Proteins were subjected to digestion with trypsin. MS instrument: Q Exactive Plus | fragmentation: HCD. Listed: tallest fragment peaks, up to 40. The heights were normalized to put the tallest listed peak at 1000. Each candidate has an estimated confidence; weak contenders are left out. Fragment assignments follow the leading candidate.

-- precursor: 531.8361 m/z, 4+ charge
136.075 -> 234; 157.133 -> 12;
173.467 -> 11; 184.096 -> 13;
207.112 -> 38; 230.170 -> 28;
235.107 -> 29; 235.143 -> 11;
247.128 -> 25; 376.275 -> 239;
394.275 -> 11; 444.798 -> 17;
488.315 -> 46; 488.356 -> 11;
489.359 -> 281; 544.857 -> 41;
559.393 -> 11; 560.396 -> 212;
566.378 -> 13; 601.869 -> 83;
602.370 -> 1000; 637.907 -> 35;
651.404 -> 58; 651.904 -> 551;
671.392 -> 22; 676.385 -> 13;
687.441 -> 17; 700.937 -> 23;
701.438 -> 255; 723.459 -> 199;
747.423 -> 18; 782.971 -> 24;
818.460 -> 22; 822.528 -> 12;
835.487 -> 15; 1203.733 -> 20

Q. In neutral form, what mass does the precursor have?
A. 2123.315 Da, the result of (m/z minus 1.00728) times 4.

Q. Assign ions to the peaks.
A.
Imm-Y: 136.075
int(YA-28): 207.112
cleaved tag: 230.170
int(YA): 235.107
y1: 376.275
b3^2: 394.275
b4^2: 444.798
b5^2: 488.315
y2: 489.359
b6^2: 544.857
y3: 560.396
b7^2: 602.370
b8^2: 651.904
b9^2: 701.438
y4: 723.459
b10^2: 782.971
y5: 822.528
b7: 1203.733

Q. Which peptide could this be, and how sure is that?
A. {"(+229.16)-K(+229.16)TVTSLDVVYALK(+229.16)": 0.99}